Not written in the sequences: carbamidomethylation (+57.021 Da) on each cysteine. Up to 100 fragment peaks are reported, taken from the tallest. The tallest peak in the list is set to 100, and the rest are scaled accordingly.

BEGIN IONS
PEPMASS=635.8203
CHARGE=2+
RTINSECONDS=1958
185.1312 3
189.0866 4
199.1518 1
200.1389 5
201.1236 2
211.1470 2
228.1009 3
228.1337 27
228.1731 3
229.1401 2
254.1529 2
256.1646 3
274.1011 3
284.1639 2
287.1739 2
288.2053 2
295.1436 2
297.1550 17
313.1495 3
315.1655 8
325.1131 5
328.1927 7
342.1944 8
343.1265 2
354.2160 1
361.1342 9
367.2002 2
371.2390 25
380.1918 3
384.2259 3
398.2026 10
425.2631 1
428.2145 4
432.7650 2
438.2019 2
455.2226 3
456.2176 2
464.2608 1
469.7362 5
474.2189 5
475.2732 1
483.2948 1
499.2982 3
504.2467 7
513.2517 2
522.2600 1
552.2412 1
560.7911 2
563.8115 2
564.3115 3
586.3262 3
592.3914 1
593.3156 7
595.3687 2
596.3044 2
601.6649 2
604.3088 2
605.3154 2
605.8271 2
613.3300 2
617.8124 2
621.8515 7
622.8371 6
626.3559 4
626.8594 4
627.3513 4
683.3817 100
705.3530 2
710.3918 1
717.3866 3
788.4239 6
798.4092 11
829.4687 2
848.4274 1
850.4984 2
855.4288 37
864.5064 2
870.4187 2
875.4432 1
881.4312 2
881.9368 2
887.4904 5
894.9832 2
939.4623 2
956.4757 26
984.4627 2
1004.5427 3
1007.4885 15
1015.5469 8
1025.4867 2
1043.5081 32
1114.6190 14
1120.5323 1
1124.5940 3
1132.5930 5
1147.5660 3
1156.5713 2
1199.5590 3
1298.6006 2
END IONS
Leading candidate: [Carbamyl]-ALSTGDPSQPVR (prob. 0.99)
Modified residues: carbamylation on the N-terminus | Molecular formula: C52H87N17O20 | Calculated monoisotopic mass: 1269.6313 Da | Matched intensity: 61% | Protein's organism: Homo sapiens | Observed mass: 1269.626 Da
Fragment assignments: 189.09 [internal ST], 200.14 [a2], 201.12 [internal LS], 228.13 [b2], 274.10 [internal TGD], 287.17 [a3], 297.16 [b3-H2O], 313.15 [internal PSQ], 315.17 [b3], 342.19 [y6++], 354.22 [y3-NH3], 361.13 [internal STGD], 371.24 [y3], 398.20 [b4-H2O], 428.21 [y8++], 455.22 [b5-H2O], 469.74 [y9-H2O++], 499.30 [y4], 513.25 [y10-H2O++], 522.26 [y10++], 586.33 [y5], 683.38 [y6], 798.41 [y7], 855.43 [y8], 956.48 [y9], 1043.51 [y10]

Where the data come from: The sample analysed here came from Homo sapiens. Experimental condition: strain: BT-474; material: cultured breast cancer cells; extract: full proteome, hydrophilic strong anion exchange fractionation; fraction: 4. Precursor fragmentation: HCD.